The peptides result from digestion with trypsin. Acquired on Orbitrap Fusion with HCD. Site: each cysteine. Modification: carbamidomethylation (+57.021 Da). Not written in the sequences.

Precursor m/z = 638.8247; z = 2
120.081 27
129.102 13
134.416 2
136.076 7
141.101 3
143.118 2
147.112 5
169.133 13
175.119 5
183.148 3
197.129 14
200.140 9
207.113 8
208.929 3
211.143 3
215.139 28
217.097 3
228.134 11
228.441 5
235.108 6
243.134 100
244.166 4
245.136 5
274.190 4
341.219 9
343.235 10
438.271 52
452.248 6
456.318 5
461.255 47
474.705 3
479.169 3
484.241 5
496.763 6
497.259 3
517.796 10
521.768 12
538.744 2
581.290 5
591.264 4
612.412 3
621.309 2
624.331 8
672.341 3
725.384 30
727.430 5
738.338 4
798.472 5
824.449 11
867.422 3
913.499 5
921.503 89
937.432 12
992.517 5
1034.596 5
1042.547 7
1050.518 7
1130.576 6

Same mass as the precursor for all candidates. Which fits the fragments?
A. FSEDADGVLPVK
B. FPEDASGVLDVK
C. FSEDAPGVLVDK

Answer: A

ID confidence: 99%
Assigned peaks:
mz,ion
120.08,immonium F
129.10,y_1-H2O
147.11,y_1
207.11,a_2
217.10,b_2-H2O
235.11,b_2
343.24,y_3
456.32,y_4
479.17,b_4
521.77,y_10 2+
612.41,y_6
727.43,y_7
798.47,y_8
913.50,y_9
1042.55,y_10
Looks chimeric with: LEIPVTGEPPPK (2+), giving b_2 243.13, y_2 244.17, y_3 341.22, y_4 438.27, y_6 624.33, y_7 725.38, y_8 824.45, y_9 921.50